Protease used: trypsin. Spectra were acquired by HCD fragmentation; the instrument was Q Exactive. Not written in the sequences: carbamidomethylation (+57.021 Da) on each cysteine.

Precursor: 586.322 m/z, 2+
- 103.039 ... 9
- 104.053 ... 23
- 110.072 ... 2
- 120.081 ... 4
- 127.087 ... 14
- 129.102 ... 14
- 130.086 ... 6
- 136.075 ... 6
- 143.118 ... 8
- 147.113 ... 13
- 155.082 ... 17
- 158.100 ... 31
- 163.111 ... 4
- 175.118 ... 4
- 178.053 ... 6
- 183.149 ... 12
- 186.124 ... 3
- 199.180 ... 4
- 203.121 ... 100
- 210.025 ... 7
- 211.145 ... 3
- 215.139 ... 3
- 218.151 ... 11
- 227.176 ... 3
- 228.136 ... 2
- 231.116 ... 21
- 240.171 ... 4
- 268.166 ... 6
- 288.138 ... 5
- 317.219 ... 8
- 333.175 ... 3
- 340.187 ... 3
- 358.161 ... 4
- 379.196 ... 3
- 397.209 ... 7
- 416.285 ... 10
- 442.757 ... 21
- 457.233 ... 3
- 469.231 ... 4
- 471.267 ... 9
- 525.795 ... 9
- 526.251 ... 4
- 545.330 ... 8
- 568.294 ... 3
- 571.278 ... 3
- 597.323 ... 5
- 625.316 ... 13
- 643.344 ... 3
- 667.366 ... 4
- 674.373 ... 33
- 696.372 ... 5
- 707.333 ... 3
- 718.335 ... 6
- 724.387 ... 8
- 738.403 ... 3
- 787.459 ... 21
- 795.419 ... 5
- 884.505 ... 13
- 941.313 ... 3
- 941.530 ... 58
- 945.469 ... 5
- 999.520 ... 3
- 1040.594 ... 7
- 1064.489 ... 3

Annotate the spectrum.
  147.113 y1
  218.151 y2
  317.219 y3
  416.285 y4
  545.330 y5
  674.373 y6
  787.459 y7
  884.505 y8
  442.757 y8^2
  941.530 y9
  471.267 y9^2
  1040.594 y10
  231.116 b2
  288.138 b3
  129.102 y1-H2O
  130.086 y1-NH3
  203.121 a2
  127.087 GP-CO internal
  155.082 GP internal
  183.149 PI-CO internal
  211.145 PI internal
  268.166 GPI internal
  340.187 PIE internal
  358.161 EEV internal
  397.209 GPIE internal
  457.233 EEVV internal
  469.231 PIEE internal
  568.294 PIEEV internal
  667.366 PIEEVV internal
  104.053 imm(M)

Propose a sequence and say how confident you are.
1) MVGPIEEVVAK: 99%

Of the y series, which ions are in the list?
y1, y2, y3, y4, y5, y6, y7, y8, y9 and y10.

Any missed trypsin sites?
No missed cleavages.

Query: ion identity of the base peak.
m/z 203.121 represents a2, namely the first 2 residues (MV), charge 1+, minus CO.

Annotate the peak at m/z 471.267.
m/z: 471.267 | Ion: y9^2 | Description: the last 9 residues (GPIEEVVAK), charge 2+